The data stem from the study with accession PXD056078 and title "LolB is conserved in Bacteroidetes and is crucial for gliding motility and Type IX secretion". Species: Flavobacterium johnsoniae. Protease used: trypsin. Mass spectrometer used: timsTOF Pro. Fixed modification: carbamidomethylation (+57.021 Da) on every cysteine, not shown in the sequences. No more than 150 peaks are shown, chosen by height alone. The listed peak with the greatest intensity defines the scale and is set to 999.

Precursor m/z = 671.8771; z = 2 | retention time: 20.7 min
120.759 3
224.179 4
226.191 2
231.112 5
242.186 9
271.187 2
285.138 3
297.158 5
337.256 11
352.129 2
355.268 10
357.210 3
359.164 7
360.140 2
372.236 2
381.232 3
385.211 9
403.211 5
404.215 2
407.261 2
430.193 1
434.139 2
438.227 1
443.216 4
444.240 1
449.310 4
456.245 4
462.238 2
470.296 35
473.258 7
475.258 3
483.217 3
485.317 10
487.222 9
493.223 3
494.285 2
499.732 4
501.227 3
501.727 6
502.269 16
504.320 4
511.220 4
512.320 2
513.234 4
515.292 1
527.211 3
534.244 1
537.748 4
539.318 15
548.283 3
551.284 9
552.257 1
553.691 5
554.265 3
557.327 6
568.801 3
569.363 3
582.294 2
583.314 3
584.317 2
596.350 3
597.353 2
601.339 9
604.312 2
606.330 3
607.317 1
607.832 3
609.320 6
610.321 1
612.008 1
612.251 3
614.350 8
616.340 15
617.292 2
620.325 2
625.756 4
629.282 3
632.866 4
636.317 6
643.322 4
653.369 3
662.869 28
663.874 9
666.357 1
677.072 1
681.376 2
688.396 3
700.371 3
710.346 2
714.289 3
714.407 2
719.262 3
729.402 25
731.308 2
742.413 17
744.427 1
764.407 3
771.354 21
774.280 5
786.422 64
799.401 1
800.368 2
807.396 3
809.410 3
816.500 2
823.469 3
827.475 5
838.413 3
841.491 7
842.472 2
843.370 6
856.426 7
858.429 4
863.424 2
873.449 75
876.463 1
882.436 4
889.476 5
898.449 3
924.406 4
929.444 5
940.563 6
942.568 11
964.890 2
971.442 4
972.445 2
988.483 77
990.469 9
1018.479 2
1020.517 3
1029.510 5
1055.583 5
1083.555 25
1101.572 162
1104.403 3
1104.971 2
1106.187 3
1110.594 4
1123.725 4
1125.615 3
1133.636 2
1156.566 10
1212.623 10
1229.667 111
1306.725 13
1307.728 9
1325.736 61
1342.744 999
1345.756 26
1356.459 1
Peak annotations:
mz,ion
403.21,y3 +NNR
502.27,y4 +V
601.34,y5 +V
729.40,y7 +GA
786.42,y8 +G
873.45,y9 +S
988.48,y10 +D
1101.57,y11 +L
551.28,y11^2
1229.67,y12 +K
242.19,b2 +LK
355.27,b3 +L
470.30,b4 +D
557.33,b5 +S
614.35,b6 +G
742.41,b8 +GA
841.49,b9 +V
940.56,b10 +V
856.43,y9-NH3
971.44,y10-NH3
1083.56,y11-H2O
1212.62,y12-NH3
606.33,y12-H2O^2
224.18,b2-H2O
337.26,b3-H2O
539.32,b5-H2O
596.35,b6-H2O
653.37,b7-H2O
823.47,b9-H2O
662.87,parent-H2O^2
1342.74,parent
404.22,y3 iso1
597.35,b6-H2O iso1
972.45,y10-NH3 iso1
ID: LKLDSGGAVVNNR
Probability correct: 99%
Mass error: +2.4 ppm
Matched intensity: 77%
Bond coverage: 9 of 12
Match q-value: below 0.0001
Source protein: Uncharacterized protein (Fjoh_0344, A5FN39)
Position in protein: 10-22
Observed mass: 1341.740 Da